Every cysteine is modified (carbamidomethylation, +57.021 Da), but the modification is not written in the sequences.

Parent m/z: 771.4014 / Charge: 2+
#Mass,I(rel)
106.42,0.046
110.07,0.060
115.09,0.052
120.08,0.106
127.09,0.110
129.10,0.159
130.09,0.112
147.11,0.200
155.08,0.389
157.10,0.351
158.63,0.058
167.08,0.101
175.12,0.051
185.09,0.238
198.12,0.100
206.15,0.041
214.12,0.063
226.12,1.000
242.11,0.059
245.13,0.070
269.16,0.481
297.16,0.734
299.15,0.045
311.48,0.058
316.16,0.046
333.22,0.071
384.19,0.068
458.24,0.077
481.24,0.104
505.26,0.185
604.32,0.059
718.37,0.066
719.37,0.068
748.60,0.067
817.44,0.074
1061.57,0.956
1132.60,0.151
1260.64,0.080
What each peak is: 226.12 (internal PGA), 1061.57 (y10), 297.16 (internal PGAA), 155.08 (internal PG), 157.10 (a2), 185.09 (b2), 147.11 (y1), 505.26 (y5), 129.10 (y1-H2O), 1132.60 (y11), 130.09 (y1-NH3), 127.09 (internal PG-CO), 120.08 (immonium F), 481.24 (b6), 167.08 (b2-H2O), 1260.64 (y13), 458.24 (internal PFVN), 817.44 (y8), 333.22 (y3), 245.13 (internal PF), 718.37 (y7), 214.12 (internal VN), 242.11 (internal SPG), 604.32 (y6)
First choice: PSPGAAPFVNVGDSVK
Match probability: 99%
Alternatives: nothing close
PTMs: none | Chemical formula: C69H108N18O22 | Calculated mass: 1540.7886 Da | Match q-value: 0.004 | From protein: Biotin carboxyl carrier protein of acetyl-CoA carboxylase (accB, Q0K6X5) | Cleavage: one end was not made by the enzyme

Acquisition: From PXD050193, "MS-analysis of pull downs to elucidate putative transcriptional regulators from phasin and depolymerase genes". Organism of origin: Cupriavidus necator H16. Sample conditions: strain: Re2058/pCB113 (derived from H16); material: promoter pull-down eluate from crude protein extract; medium: mineral salts medium with canola oil and urea; treatment: promoter DNA pull-down. Peptides were generated by digestion with trypsin. What were the spectra measured on? Q Exactive HF. Where isotope peaks gave a fragment's charge, it was converted to its singly charged m/z.